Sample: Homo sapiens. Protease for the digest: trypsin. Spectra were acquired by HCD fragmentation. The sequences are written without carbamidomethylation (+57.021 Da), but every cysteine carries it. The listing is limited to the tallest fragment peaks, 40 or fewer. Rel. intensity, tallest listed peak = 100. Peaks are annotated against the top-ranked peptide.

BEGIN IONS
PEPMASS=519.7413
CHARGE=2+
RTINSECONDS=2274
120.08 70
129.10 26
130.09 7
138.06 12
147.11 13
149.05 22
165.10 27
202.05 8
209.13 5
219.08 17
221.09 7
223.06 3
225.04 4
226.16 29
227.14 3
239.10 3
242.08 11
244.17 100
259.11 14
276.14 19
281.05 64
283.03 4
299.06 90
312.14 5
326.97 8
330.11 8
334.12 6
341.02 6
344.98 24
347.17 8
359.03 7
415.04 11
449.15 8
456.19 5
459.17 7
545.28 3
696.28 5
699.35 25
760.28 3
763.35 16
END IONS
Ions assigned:
147.11: y1
244.17: y2
545.28: y4
763.35: y6
276.14: b2
347.17: b3
129.10: y1-H2O
130.09: y1-NH3
226.16: y2-H2O
227.14: y2-NH3
699.35: y6-CH4SO
259.11: b2-NH3
449.15: int. M(+15.99)WD
120.08: immonium F
Proposed peptide: FQAM(+15.99)WDPK (confidence 0.99)
PTMs: oxidation on M4; Mass error: +3.8 ppm; Share of listed intensity explained: 48%; Protein: WD repeat-containing protein 76 (WDR76, Q9H967); Measured neutral mass: 1037.468 Da